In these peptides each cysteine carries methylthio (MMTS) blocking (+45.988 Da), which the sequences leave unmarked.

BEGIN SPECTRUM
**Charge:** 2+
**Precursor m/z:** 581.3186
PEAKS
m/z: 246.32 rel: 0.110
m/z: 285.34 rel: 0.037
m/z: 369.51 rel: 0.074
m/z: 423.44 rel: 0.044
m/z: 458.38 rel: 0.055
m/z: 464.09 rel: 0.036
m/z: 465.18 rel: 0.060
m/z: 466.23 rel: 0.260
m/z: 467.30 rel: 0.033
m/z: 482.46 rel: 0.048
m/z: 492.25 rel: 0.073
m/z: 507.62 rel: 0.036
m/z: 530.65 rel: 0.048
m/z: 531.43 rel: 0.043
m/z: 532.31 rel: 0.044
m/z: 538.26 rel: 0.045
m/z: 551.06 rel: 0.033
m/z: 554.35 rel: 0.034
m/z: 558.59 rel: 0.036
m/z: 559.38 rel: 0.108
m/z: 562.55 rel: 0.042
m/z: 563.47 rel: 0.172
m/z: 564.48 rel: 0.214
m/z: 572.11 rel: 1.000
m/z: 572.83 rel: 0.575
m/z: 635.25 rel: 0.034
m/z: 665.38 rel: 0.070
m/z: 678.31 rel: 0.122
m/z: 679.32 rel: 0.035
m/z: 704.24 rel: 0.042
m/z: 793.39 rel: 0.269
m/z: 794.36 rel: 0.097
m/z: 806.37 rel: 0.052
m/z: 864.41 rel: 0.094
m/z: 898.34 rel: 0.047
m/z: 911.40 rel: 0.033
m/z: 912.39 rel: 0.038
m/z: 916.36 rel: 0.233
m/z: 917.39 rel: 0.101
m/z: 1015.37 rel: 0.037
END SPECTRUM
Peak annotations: y2 +VK at 246.32, y4 +PD at 458.38, y5 +T at 559.38, y7 +PH at 793.39, y8 +A at 864.41, y9 2+ +V at 482.46, b5 at 466.23, b7 +HT at 704.24, b9 +PD at 916.36, b10 +V at 1015.37, y6-H2O at 678.31, b9-H2O at 898.34, precursor-H2O 2+ at 572.11, b5 M+1 at 467.30, y7 M+1 at 794.36, b9 M+1 at 917.39
Interpretation: TPVAPHTPDVK
Assignment confidence: high, 99%
Also possible: none
Mods: none | Theoretical neutral mass: 1160.6190 Da | Mass error: +3.2 ppm | Bonds covered: 8 of 10 | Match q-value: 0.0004 | Neutral mass: 1160.623 Da | Order not fixed by the main ion series: T1-P2, P8-D9

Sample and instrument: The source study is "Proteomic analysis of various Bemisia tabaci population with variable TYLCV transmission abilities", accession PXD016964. Sampled organism(s): Bemisia tabaci. Sample conditions: material: whole adult insects; medium: cotton seedlings. Proteins were subjected to digestion with trypsin. The peptides were measured on LTQ Orbitrap Velos. The fragment scans are low resolution (about ±0.5 m/z).